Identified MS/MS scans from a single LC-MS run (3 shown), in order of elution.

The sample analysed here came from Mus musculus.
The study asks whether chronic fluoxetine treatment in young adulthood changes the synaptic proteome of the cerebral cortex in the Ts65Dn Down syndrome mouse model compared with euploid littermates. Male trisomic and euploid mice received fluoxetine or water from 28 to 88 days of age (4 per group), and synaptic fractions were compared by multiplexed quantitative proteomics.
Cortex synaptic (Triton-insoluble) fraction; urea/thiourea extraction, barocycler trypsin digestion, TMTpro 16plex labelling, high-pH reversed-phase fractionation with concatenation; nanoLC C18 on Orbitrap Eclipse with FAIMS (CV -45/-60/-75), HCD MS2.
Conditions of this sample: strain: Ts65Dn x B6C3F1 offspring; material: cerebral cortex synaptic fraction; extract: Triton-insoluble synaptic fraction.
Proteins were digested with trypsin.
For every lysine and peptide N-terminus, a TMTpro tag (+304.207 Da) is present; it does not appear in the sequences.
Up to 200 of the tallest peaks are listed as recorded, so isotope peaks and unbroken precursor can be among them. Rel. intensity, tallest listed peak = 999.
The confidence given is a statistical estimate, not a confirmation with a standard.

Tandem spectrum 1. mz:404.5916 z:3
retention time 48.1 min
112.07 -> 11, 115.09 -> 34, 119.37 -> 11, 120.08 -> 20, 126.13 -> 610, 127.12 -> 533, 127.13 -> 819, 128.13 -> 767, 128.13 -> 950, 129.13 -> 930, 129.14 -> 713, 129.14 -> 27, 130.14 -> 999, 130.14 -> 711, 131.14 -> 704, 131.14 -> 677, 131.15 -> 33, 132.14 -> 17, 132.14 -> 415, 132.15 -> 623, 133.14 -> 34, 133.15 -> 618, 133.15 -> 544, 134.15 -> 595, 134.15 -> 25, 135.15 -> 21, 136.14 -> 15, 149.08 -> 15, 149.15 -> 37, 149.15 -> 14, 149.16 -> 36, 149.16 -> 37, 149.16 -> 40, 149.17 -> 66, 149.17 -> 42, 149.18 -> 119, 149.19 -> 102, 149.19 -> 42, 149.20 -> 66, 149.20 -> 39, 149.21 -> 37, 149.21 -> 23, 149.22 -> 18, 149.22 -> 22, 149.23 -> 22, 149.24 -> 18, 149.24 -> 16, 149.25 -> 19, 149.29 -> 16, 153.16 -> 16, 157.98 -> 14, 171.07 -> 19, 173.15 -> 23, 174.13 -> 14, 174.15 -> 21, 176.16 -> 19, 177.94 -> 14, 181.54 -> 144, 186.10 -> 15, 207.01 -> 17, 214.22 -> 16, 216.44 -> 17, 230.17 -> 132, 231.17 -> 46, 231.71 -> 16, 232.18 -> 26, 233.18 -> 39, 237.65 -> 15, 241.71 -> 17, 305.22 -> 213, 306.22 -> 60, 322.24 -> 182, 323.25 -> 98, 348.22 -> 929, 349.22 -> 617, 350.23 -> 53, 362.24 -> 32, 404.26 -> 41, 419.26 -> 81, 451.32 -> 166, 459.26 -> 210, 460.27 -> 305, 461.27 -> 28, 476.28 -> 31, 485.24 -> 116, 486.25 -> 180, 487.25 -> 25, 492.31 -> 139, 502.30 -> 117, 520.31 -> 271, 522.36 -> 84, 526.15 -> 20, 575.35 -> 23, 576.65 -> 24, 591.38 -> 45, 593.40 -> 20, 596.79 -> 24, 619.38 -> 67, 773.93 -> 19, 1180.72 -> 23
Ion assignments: 451.32 [y(1)], 522.36 [y(2)], 593.40 [y(3)], 362.24 [b(1)], 419.26 [b(2)], 520.31 [b(3)], 619.38 [b(4)], 502.30 [b(3)-H2O], 492.31 [a(3)], 591.38 [a(4)], 305.22 [intact tag], 126.13 [reporter ion], 127.12 [reporter ion], 127.13 [reporter ion], 128.13 [reporter ion], 128.13 [reporter ion], 129.13 [reporter ion], 129.14 [reporter ion], 129.14 [reporter ion], 130.14 [reporter ion], 130.14 [reporter ion], 131.14 [reporter ion], 131.14 [reporter ion], 131.15 [reporter ion], 132.14 [reporter ion], 132.14 [reporter ion], 132.15 [reporter ion], 133.14 [reporter ion], 133.15 [reporter ion], 133.15 [reporter ion], 134.15 [reporter ion], 134.15 [reporter ion], 135.15 [reporter ion], 306.22 [intact tag 13C]
Candidates, best first:
#1 GGTVAAK (98%)
Elemental formula: C41[13C]14H96N10[15N]4O15; Monoisotopic mass: 1210.7531 Da; Precursor mass error: -0.1 ppm; Cleavages seen: 6 of 6; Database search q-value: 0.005; Protein's organism: Mus musculus; Neutral mass: 1210.753 Da

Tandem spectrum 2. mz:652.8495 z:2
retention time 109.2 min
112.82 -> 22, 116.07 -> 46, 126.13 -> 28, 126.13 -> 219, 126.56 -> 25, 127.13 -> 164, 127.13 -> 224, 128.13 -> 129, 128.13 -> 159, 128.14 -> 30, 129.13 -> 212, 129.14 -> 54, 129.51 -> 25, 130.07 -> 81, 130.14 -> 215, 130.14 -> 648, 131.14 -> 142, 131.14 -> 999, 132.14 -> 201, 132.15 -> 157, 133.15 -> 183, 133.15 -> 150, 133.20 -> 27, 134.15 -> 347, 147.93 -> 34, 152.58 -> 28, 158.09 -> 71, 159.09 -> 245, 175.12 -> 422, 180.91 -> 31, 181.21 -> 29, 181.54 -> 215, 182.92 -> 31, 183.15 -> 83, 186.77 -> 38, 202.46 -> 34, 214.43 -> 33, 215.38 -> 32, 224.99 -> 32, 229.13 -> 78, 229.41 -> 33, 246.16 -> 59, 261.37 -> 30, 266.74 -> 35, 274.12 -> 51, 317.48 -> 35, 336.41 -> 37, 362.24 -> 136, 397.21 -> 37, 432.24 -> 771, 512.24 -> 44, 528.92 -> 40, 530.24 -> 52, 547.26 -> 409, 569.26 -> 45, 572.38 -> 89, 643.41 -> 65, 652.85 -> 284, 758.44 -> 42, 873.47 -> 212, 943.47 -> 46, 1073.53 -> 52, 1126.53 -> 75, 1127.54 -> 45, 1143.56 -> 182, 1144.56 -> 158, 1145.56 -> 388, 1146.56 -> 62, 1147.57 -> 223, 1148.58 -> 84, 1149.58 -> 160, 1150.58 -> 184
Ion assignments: 175.12 [y(1)], 246.16 [y(2)], 432.24 [y(3)], 547.26 [y(4)], 943.47 [y(8)], 362.24 [b(1)], 572.38 [b(3)], 643.41 [b(4)], 758.44 [b(5)], 873.47 [b(6)], 158.09 [y(1)-NH3], 229.13 [y(2)-NH3], 530.24 [y(4)-NH3], 652.85 [precursor^2+], 397.21 [PLAD internal], 512.24 [PLADD internal], 159.09 [immonium W], 126.13 [reporter ion], 126.13 [reporter ion], 127.13 [reporter ion], 127.13 [reporter ion], 128.13 [reporter ion], 128.13 [reporter ion], 128.14 [reporter ion], 129.13 [reporter ion], 129.14 [reporter ion], 130.14 [reporter ion], 130.14 [reporter ion], 131.14 [reporter ion], 131.14 [reporter ion], 132.14 [reporter ion], 132.15 [reporter ion], 133.15 [reporter ion], 133.15 [reporter ion], 134.15 [reporter ion]
Candidates, best first:
#1 GPLADDWAR (99%)
Elemental formula: C52[13C]7H90N14[15N]2O17; Monoisotopic mass: 1303.6845 Da; Precursor mass error: -0.1 ppm; Cleavages seen: 7 of 8; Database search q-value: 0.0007; Protein's organism: Mus musculus; Neutral mass: 1303.684 Da

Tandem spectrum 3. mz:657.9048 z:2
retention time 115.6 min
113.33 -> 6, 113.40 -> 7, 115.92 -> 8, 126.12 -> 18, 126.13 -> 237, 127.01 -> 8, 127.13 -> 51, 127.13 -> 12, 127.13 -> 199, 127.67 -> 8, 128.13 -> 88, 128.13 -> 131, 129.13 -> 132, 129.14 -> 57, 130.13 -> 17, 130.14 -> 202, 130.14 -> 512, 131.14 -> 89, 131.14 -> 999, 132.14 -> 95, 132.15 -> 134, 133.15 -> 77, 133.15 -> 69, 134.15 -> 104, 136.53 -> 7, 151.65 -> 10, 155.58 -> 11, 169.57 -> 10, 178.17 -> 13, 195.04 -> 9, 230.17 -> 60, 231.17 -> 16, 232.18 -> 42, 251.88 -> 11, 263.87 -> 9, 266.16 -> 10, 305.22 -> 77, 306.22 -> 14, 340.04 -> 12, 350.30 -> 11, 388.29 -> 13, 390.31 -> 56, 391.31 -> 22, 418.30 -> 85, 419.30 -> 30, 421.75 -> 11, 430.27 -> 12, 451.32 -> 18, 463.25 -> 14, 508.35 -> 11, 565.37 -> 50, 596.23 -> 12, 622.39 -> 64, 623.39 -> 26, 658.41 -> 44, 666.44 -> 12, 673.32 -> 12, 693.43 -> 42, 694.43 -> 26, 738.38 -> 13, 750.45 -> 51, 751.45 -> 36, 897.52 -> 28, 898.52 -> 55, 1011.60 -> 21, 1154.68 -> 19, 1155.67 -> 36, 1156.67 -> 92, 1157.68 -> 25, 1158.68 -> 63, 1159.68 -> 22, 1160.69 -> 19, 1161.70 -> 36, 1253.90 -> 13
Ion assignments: 451.32 [y(1)], 508.35 [y(2)], 897.52 [y(7)], 418.30 [b(1)], 565.37 [b(2)], 622.39 [b(3)], 693.43 [b(4)], 750.45 [b(5)], 390.31 [a(1)], 305.22 [intact tag], 126.12 [reporter ion], 126.13 [reporter ion], 127.13 [reporter ion], 127.13 [reporter ion], 127.13 [reporter ion], 128.13 [reporter ion], 128.13 [reporter ion], 129.13 [reporter ion], 129.14 [reporter ion], 130.13 [reporter ion], 130.14 [reporter ion], 130.14 [reporter ion], 131.14 [reporter ion], 131.14 [reporter ion], 132.14 [reporter ion], 132.15 [reporter ion], 133.15 [reporter ion], 133.15 [reporter ion], 134.15 [reporter ion], 306.22 [intact tag 13C], 391.31 [a(1) 13C], 419.30 [b(1) 13C], 623.39 [b(3) 13C], 694.43 [b(4) 13C], 751.45 [b(5) 13C]
Candidates, best first:
#1 LFGAGGGK (99%)
Elemental formula: C48[13C]14H101N11[15N]4O15; Monoisotopic mass: 1313.7953 Da; Precursor mass error: -0.2 ppm; Cleavages seen: 7 of 7; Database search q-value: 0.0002; Protein's organism: Mus musculus; Neutral mass: 1313.795 Da